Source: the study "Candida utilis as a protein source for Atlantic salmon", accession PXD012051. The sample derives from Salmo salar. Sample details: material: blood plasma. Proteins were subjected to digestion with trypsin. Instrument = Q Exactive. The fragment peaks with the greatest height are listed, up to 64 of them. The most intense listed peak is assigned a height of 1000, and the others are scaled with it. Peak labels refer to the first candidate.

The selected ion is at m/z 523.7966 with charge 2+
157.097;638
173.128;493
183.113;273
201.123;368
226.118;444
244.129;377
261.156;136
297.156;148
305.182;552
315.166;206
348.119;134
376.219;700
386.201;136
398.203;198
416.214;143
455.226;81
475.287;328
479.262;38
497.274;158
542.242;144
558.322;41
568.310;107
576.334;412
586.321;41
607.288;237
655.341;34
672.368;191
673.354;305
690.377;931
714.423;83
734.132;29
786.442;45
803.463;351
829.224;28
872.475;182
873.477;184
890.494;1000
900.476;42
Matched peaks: 305.182 -> y3 | 376.219 -> y4 | 475.287 -> y5 | 576.334 -> y6 | 690.377 -> y7 | 803.463 -> y8 | 890.494 -> y9 | 157.097 -> b1 | 244.129 -> b2 | 900.476 -> b9 | 201.123 -> y2-NH3 | 558.322 -> y6-H2O | 672.368 -> y7-H2O | 673.354 -> y7-NH3 | 786.442 -> y8-NH3 | 872.475 -> y9-H2O | 226.118 -> b2-H2O | 297.156 -> int. SLN-H2O | 315.166 -> int. SLN | 386.201 -> int. NTVA | 416.214 -> int. SLNT | 873.477 -> y9-H2O iso1
Ranked matches:
#1 [Carbamyl]-ISLNTVASAK 0.90
PTMs: carbamylation on the N-terminus; Chemical formula: C44H79N13O16; Mass error: +1.8 ppm; Explained intensity: 78%; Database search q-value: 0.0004; Residues the ladder does not order: S8-A9